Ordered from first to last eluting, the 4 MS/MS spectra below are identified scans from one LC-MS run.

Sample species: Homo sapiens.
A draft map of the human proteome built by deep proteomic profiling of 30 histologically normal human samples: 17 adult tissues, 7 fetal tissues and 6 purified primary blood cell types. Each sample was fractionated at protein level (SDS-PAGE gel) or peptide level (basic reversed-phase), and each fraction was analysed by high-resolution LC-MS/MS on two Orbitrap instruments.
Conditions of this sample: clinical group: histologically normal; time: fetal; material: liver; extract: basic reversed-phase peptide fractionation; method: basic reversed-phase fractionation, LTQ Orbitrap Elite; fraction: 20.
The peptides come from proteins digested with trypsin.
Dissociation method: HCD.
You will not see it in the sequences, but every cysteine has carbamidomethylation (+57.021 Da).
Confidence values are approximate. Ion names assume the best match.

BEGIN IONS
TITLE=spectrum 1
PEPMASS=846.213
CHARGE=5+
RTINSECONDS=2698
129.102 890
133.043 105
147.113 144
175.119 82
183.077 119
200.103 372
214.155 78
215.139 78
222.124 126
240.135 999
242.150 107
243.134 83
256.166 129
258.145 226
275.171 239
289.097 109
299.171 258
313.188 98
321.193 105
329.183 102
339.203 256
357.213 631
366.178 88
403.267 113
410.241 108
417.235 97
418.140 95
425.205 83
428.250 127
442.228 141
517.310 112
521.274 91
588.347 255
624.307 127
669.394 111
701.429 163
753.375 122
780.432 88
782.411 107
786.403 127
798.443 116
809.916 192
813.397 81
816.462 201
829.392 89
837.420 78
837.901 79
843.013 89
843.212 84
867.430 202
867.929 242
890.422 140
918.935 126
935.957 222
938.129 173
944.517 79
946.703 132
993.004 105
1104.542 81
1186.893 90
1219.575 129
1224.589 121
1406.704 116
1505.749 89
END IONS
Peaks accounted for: y1 at 147.113, y3 at 275.171, y4 at 403.267, y5 at 517.310, y6 at 588.347, y7 at 701.429, y8 at 816.462, y9 at 944.517, y10 at 1104.542, y11 at 1219.575, y14 at 1505.749, y14++ at 753.375, y15++ at 809.916, y16++ at 867.430, y17++ at 935.957, y17+++ at 624.307, y25++ at 1406.704, y25+++ at 938.129, b2 at 258.145, b3 at 357.213, b4 at 428.250, b6 at 669.394, b7 at 798.443, y1-H2O at 129.102, b2-H2O at 240.135, b3-H2O at 339.203, b4-H2O at 410.241, b7-H2O at 780.432, internal AQ at 200.103, internal QL-CO at 214.155, internal IT at 215.139, internal QL at 242.150, internal LE at 243.134, internal QC at 289.097, internal VAQ at 299.171, internal AQL at 313.188, internal TVQ at 329.183, internal IHD at 366.178, internal CQE at 418.140, internal AQLE at 442.228, C(cam) immonium at 133.043, y16++ isotope at 867.929
First choice: EKVAQLEAQCQEPCKDTVQIHDITGKDCQDIANKGAK with an M+1 precursor
Estimated probability: 90%
Other possibilities: none
Calculated monoisotopic mass: 4225.0202 Da | Matched intensity: 78% | Cleavages seen: 20 of 36 | Protein: Fibrinogen gamma chain (FGG, P02679) | Protein positions: 152-188 | Organism: Homo sapiens

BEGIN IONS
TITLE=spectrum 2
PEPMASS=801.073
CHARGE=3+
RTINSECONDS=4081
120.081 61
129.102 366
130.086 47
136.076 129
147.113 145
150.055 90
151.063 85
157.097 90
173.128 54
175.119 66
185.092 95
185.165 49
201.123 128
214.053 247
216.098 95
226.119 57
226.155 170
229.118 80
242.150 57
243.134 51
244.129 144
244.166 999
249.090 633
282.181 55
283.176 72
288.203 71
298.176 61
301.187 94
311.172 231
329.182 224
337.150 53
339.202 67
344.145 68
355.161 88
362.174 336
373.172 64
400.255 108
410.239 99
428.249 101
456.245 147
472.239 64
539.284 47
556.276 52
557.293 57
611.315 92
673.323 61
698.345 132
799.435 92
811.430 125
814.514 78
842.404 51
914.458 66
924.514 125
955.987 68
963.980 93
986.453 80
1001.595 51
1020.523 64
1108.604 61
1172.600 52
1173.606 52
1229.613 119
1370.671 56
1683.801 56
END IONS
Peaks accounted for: y1 at 147.113, y2 at 244.166, y4 at 456.245, y5 at 557.293, y8 at 799.435, y9 at 914.458, y12 at 1229.613, y18++ at 963.980, y19++ at 1020.523, b2 at 249.090, b3 at 362.174, b10 at 1172.600, y1-H2O at 129.102, y1-NH3 at 130.086, y2-H2O at 226.155, y5-H2O at 539.284, b2-CH4SO at 185.092, b3-CH4SO at 298.176, b10-CH4SO at 1108.604, internal PERLD at 611.315, F immonium at 120.081, b10 isotope at 1173.606
First choice: TM[Oxidation]IISPERLDPFADGGKTPDPK
Estimated probability: 90%
Other possibilities: none
Calculated monoisotopic mass: 2400.1995 Da | Matched intensity: 50% | Cleavages seen: 10 of 21 | Protein: Splicing factor 3B subunit 1 (SF3B1, O75533) | Protein positions: 125-146 | Organism: Homo sapiens

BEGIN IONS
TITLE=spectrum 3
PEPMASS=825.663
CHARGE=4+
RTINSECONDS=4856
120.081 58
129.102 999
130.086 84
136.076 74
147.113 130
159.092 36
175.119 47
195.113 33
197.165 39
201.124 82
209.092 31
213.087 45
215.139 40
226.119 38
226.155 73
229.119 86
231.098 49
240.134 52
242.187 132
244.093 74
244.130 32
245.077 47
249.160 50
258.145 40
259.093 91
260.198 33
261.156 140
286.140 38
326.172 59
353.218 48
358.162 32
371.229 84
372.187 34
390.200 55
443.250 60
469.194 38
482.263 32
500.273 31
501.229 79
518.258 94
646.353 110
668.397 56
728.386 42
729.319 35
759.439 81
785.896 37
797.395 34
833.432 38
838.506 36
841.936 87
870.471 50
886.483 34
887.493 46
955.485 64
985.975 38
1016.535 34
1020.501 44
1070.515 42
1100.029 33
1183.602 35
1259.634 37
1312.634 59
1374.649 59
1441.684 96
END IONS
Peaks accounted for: y1 at 147.113, y2 at 261.156, y3 at 390.200, y4 at 518.258, y5 at 646.353, y6 at 759.439, y7 at 887.493, y8 at 1016.535, y10 at 1259.634, y11 at 1374.649, b2 at 242.187, b3 at 371.229, b4 at 500.273, b6 at 728.386, b14++ at 841.936, b17++ at 1020.501, y1-H2O at 129.102, y1-NH3 at 130.086, y2-NH3 at 244.130, y3-H2O at 372.187, y4-NH3 at 501.229, y7-NH3 at 870.471, b3-H2O at 353.218, b4-H2O at 482.263, internal EID at 358.162
First choice: LKEEIDLLNRDLDDIEDENEQLKQENK with an M+1 precursor
Estimated probability: 90%
Other possibilities: none
Calculated monoisotopic mass: 3297.6212 Da | Matched intensity: 57% | Cleavages seen: 15 of 26 | Protein: PRKC apoptosis WT1 regulator protein (PAWR, Q96IZ0) | Protein positions: 303-329 | Organism: Homo sapiens

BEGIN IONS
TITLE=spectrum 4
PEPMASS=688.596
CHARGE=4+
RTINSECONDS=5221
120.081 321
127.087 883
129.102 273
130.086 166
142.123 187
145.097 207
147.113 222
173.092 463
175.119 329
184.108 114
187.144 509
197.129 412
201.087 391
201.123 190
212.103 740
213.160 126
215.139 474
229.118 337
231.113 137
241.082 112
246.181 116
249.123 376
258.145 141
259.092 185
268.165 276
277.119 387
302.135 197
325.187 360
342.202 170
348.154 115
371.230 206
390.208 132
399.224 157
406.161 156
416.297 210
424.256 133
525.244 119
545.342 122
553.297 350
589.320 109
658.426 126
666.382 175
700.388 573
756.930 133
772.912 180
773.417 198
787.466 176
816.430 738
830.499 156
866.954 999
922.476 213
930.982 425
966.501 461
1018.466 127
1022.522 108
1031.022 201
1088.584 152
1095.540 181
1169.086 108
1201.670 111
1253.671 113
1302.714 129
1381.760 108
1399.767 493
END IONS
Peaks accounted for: y1 at 175.119, y3 at 416.297, y4 at 545.342, y5 at 658.426, y6 at 787.466, y12++ at 772.912, y13++ at 816.430, y14++ at 866.954, y15++ at 930.982, y16++ at 966.501, y17++ at 1031.022, y18++ at 1095.540, y19++ at 1169.086, b2 at 215.139, y15-NH3++ at 922.476, b2-H2O at 197.129, b3-H2O at 268.165, a2 at 187.144, internal TAE at 302.135, internal AEF at 348.154, internal LEK at 371.230, internal EFE at 406.161, F immonium at 120.081, y12++ isotope at 773.417
First choice: LTAEFEEAQTSACRLQEELEKLR
Estimated probability: 99%
Other possibilities: none
Calculated monoisotopic mass: 2750.3545 Da | Matched intensity: 43% | Cleavages seen: 14 of 22 | Protein: Ribosome-binding protein 1 (RRBP1, Q9P2E9) | Protein positions: 1311-1333 | Organism: Homo sapiens